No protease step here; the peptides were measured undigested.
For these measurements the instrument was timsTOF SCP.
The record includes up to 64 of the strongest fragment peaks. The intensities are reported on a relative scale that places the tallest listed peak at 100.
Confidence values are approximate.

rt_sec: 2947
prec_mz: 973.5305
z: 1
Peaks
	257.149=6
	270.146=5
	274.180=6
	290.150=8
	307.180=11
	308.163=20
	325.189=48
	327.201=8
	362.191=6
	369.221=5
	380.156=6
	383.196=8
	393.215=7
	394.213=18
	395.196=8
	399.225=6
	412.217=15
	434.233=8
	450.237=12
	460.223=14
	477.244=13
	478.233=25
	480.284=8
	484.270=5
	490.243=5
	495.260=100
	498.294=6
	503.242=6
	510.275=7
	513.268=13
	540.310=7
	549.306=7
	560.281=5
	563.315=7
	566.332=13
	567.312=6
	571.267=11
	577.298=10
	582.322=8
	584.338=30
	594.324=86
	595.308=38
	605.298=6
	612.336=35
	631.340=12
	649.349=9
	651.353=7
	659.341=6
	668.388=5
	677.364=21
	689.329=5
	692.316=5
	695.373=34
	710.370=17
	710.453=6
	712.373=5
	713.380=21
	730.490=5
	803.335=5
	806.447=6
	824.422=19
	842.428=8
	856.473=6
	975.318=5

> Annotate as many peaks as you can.
325.19 is b(3), 362.19 is y(3), 394.21 is b(4)-H2O, 395.20 is b(4)-NH3, 399.23 is int. PIST, 412.22 is b(4), 495.26 is b(5)-H2O, 498.29 is int. PISTV, 513.27 is b(5), 584.34 is a(6), 594.32 is b(6)-H2O, 595.31 is b(6)-NH3, 612.34 is b(6), 631.34 is y(6)-H2O, 649.35 is y(6), 695.37 is b(7)-H2O, 713.38 is b(7), 824.42 is b(8)-H2O, 842.43 is b(8)

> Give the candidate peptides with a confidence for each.
NPISTVTEL
ID confidence: 0.99

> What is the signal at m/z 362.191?
m/z 362.191 = y(3); the last 3 residues (TEL), charge 1+.